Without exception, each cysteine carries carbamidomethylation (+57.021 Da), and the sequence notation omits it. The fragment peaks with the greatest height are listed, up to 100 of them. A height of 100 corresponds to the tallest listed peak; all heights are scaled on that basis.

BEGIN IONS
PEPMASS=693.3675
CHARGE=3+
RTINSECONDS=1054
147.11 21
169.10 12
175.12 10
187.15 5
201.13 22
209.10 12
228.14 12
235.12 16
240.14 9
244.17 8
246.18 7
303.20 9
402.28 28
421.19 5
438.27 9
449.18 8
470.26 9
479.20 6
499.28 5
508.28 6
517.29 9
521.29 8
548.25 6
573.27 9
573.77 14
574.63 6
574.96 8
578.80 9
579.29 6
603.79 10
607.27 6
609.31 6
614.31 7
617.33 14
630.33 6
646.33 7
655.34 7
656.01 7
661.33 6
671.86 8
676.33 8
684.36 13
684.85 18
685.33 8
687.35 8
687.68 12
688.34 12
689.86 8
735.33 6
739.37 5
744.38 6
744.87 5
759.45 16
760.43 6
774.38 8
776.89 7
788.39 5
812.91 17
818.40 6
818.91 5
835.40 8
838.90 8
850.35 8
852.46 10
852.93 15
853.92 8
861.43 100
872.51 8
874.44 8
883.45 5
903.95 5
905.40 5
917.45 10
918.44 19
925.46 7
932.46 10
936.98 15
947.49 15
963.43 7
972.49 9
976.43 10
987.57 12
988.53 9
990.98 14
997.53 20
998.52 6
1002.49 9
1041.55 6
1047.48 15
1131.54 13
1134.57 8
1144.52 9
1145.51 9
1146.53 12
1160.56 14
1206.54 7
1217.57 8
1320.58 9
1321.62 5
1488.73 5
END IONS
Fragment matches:
147.11: y1
201.13: a2
246.18: y2
303.20: y3
402.28: y4
499.28: y5-18
517.29: y5
603.79: b10^2+
617.33: y16^3+
687.35: precursor-18^3+
687.68: precursor-17^3+
744.38: y13^2+
759.45: y7
812.91: y14^2+
835.40: b7
838.90: b14^2+
852.93: y15-17^2+
861.43: y15^2+
872.51: y8
925.46: y16^2+
963.43: b8
987.57: y9
1206.54: b10
Assignment: DLKPHEDQQDINKDVGVK (confidence 0.99)
Mods: none | Molecular formula: C88H144N26O32 | Theoretical neutral mass: 2077.0440 Da | Matched intensity: 34% | From protein: Erbin (ERBIN, Q96RT1) | Measured neutral mass: 2077.081 Da | Stretches of unproven order: D1-L2, E6-D7, N12-K13

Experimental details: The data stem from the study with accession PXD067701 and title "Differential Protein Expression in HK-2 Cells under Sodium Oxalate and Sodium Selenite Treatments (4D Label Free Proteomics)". The sample originates from Homo sapiens. Urea lysis, FASP trypsin digestion; nanoLC (EASY nLC 1200, 30 cm C18, 150 min gradient) on Q Exactive HF-X, data-dependent acquisition, HCD top 60. Sample conditions: strain: HK-2; material: cells. The protein sample was treated with trypsin for digestion. Fragmented by HCD.